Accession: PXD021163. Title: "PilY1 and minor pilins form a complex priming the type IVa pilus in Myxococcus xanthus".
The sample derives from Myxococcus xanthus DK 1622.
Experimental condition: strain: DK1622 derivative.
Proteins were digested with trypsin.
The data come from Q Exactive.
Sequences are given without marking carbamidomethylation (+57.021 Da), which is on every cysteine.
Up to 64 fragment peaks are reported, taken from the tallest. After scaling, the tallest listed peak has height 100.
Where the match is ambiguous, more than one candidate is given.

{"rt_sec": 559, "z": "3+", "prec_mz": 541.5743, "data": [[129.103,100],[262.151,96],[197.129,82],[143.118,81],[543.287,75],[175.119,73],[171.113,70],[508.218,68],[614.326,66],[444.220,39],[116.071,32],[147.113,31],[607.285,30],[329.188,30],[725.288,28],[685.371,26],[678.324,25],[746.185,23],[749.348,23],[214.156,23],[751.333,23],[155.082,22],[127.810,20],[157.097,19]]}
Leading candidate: GNKDESDQAAVDAM[Oxidation]R
Confidence: 90%
PTMs: oxidation on M14; Elemental formula: C62H103N21O28S; Calculated mass: 1621.7002 Da; Precursor mass error: +0.5 ppm; Bonds covered: 4 of 14; Source protein: Fructose-1,6-bisphosphatase (glpX, Q1D3Z7); Taxon: Myxococcus xanthus; Observed mass: 1621.701 Da; Order not shown by the fragments: G1-A9, D12-M14
Annotation: {"y5-CH4SO": 543.29, "y1": 175.12, "y4": 508.22, "y6-CH4SO": 614.33, "y4-CH4SO": 444.22, "y5": 607.29, "y6": 678.32}